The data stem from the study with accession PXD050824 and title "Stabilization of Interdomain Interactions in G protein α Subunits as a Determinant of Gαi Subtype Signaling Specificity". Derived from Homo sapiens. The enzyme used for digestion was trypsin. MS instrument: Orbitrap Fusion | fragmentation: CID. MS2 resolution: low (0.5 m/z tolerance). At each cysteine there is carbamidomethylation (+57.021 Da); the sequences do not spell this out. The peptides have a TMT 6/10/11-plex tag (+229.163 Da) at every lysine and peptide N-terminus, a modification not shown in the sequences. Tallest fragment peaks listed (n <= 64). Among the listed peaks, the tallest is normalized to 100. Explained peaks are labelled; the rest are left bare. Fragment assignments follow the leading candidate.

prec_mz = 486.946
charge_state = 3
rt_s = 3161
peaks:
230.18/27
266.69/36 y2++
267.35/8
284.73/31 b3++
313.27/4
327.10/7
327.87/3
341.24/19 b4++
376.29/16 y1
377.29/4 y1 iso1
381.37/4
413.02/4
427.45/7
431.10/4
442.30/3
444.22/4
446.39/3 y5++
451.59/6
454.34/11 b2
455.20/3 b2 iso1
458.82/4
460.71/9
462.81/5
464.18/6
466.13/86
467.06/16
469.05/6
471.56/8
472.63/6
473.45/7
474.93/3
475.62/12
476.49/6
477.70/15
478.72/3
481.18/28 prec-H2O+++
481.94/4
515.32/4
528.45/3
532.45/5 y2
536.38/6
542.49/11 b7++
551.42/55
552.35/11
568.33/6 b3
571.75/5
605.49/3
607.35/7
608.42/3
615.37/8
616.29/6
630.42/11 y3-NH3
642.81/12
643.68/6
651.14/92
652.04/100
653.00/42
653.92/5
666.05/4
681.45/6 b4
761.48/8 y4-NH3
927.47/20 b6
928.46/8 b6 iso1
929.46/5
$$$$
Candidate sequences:
1. SHNLMDRK (98%)
PTMs: only the fixed ones
Cleavages seen: 5 of 7
Neutral mass: 1457.816 Da
Residues whose order the peaks leave open: S1-H2, M5-D6